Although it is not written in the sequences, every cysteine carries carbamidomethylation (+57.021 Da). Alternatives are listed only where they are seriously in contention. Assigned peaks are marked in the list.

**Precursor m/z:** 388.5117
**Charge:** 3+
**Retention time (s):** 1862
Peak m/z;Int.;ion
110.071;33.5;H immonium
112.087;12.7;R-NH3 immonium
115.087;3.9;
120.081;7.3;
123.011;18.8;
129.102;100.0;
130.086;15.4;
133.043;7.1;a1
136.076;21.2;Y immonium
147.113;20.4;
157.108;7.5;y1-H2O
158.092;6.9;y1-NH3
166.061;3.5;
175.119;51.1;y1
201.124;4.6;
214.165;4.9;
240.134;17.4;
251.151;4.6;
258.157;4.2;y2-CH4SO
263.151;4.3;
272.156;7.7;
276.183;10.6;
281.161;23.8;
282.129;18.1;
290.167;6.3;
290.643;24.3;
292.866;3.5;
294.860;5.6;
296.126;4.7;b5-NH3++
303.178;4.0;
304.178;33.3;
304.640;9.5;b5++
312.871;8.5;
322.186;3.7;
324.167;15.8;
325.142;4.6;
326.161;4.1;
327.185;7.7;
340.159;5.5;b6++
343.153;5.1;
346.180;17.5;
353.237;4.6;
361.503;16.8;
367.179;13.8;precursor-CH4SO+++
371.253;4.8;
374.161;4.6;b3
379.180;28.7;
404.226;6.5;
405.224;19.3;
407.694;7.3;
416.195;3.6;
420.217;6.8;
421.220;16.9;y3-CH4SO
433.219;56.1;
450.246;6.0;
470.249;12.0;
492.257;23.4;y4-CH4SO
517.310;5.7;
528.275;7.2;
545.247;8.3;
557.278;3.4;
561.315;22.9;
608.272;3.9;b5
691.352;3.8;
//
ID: CGRPHAYM[Oxidation]R
ID confidence: 0.35
Not ruled out: something unlisted (confidence 0.65)

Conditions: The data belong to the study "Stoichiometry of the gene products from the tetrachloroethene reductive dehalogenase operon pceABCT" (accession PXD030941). Species sampled: Dehalobacter restrictus. Proteolytic enzyme: trypsin. The instrument was Orbitrap Exploris 480, and the fragmentation method was HCD.